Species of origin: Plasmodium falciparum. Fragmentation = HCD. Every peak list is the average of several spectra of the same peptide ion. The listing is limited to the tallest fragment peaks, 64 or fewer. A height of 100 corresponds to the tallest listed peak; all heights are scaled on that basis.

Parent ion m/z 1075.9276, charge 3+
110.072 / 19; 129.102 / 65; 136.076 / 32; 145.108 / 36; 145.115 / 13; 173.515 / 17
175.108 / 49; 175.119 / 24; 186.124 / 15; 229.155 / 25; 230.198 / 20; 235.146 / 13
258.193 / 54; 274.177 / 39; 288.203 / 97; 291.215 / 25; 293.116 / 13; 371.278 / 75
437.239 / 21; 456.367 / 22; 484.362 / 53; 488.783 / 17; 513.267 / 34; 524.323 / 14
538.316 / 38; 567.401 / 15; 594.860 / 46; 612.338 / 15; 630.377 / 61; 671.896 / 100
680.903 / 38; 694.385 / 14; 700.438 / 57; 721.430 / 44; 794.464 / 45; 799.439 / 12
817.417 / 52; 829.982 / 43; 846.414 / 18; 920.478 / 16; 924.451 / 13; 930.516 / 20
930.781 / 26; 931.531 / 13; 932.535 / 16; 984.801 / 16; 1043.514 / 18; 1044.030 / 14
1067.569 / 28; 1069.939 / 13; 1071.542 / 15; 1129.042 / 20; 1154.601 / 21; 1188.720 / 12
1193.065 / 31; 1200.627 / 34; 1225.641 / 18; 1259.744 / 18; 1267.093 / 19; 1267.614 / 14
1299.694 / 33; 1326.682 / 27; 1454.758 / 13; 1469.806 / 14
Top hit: [iTRAQ4plex]-LSK[iTRAQ4plex]EETVLATVQALQTASHLSQQADLR
Confidence: 99%
Modified residues: an iTRAQ 4-plex tag on the N-terminus and an iTRAQ 4-plex tag on K3
Theoretical neutral mass: 3224.7608 Da
Matched intensity: 50%
Backbone bonds with an ion: 17 of 26
Interpreted peaks: immonium H at 110.072, intact tag at 145.108, y1 at 175.119, a1 at 230.198, b1 at 258.193, y2 at 288.203, b6++ at 488.783, b7++ at 538.316, b8++ at 594.860, b9++ at 630.377, b10-H2O++ at 671.896, b10++ at 680.903, b11-H2O++ at 721.430, b12++ at 794.464, y7 at 817.417, b13++ at 829.982, y8 at 930.516, y8 M+1 at 931.531, y9 at 1067.569, prec-H2O+++ at 1069.939, y10 at 1154.601, b8 at 1188.720, y11 at 1225.641, b9 at 1259.744, y12 at 1326.682, y13 at 1454.758, b25++ at 1469.806